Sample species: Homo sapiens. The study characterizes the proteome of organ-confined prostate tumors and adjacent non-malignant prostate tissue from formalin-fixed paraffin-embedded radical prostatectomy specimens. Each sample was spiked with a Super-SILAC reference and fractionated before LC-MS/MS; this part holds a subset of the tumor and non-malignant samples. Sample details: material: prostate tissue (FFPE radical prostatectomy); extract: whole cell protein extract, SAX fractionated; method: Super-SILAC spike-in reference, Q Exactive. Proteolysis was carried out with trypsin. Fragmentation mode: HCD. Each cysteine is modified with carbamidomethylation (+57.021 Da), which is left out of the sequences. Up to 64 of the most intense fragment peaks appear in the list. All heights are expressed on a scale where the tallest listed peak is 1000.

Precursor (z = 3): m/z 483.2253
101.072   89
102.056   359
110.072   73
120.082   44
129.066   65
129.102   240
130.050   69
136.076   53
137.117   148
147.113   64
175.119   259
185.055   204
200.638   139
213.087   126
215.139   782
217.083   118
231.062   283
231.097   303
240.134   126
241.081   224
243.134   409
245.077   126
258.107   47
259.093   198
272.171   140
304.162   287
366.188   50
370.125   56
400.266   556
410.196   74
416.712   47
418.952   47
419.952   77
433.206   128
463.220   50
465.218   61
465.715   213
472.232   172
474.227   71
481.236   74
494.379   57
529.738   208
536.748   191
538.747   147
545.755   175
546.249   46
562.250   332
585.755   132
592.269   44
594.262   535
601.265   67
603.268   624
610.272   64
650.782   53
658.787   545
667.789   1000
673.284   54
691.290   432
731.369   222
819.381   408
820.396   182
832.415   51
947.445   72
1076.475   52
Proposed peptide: LEEEQKEEEER (0.99)
Chemical formula: C58H94N16O27
Calculated monoisotopic mass: 1446.6474 Da
Mass error: +4.6 ppm
Share of listed intensity explained: 64%
Organism: Homo sapiens
Order taken from the database: none
Peak labels: 101.072 -> immonium Q; 102.056 -> immonium E; 175.119 -> y1; 215.139 -> a2; 231.097 -> int. EE-28; 241.081 -> int. EE-18; 243.134 -> b2; 258.107 -> int. EQ; 259.093 -> int. EE; 304.162 -> y2; 410.196 -> y6^2+; 433.206 -> y3; 465.218 -> y7-18^2+; 465.715 -> y7-17^2+; 474.227 -> y7^2+; 529.738 -> y8-18^2+; 538.747 -> y8^2+; 562.250 -> y4; 594.262 -> y9-18^2+; 603.268 -> y9^2+; 658.787 -> y10-18^2+; 667.789 -> y10^2+; 673.284 -> y5-18; 691.290 -> y5; 819.381 -> y6; 947.445 -> y7